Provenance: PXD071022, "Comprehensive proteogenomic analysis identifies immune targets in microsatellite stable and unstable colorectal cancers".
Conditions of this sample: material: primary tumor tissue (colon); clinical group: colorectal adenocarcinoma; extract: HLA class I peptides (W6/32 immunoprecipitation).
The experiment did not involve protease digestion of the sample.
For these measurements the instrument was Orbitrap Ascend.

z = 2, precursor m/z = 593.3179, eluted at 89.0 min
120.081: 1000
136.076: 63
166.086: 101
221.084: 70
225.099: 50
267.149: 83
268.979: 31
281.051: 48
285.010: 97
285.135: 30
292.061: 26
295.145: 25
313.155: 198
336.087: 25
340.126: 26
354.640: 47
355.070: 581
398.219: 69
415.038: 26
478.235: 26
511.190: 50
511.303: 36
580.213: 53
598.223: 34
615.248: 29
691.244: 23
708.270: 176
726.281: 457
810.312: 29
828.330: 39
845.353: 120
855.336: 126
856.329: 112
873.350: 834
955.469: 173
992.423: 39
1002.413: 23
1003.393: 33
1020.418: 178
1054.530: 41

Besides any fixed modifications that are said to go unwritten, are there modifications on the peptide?
No.

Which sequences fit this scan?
{"FHILSGQGDVL": "almost certain, 98%"}

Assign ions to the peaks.
285.135 b2 | 398.219 b3 | 511.303 b4 | 955.469 b9 | 478.235 b9++ | 1054.530 b10 | 120.081 imm. F
Looks chimeric with: SHDNGSQFFF/2 at m/z 593.25, with 166.086 y1 | 225.099 b2 | 313.155 y2 | 340.126 b3 | 511.190 b5 | 598.223 b6 | 726.281 b7 | 873.350 b8 | 1020.418 b9